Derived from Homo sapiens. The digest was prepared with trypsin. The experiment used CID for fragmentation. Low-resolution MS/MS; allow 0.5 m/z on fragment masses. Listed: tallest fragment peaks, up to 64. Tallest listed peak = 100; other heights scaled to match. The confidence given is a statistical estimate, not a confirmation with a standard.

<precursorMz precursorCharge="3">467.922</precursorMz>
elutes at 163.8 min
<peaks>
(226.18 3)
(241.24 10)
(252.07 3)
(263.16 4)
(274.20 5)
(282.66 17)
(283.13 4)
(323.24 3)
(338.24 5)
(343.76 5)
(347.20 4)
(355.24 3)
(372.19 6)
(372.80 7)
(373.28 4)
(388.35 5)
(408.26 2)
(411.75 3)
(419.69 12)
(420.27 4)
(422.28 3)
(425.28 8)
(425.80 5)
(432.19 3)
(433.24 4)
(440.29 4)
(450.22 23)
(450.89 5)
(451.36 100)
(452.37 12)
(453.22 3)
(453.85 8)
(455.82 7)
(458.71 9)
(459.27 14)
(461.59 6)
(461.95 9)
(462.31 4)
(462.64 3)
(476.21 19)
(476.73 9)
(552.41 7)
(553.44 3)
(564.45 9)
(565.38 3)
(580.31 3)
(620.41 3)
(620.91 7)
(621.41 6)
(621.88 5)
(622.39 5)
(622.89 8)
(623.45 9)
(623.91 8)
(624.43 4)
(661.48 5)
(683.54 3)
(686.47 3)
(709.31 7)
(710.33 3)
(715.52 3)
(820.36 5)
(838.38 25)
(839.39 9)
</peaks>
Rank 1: EHAELEELK[TMTpro]
Probability correct: 95%
Close rivals: n/a
Modified residues: a TMTpro tag on K9; Elemental formula: C55[13C]7H101N13[15N]2O21; Explained intensity: 47%; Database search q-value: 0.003; Source protein: Inositol 1,4,5-triphosphate receptor associated 2 (IRAG2, Q12912); Location: 328-336; Neutral mass: 1400.744 Da
Fragment ions:
* 451.36 = y1
* 838.38 = b7
* 476.21 = b8++
* 459.27 = y5-H2O++
* 452.37 = y1 isotope
* 419.69 = b7++
* 461.95 = parent-H2O+++
* 564.45 = y2
* 839.39 = b7 isotope
* 425.28 = y8+++
* 709.31 = b6
* 338.24 = b3
* 565.38 = y2 isotope
* 710.33 = b6 isotope
* 580.31 = b5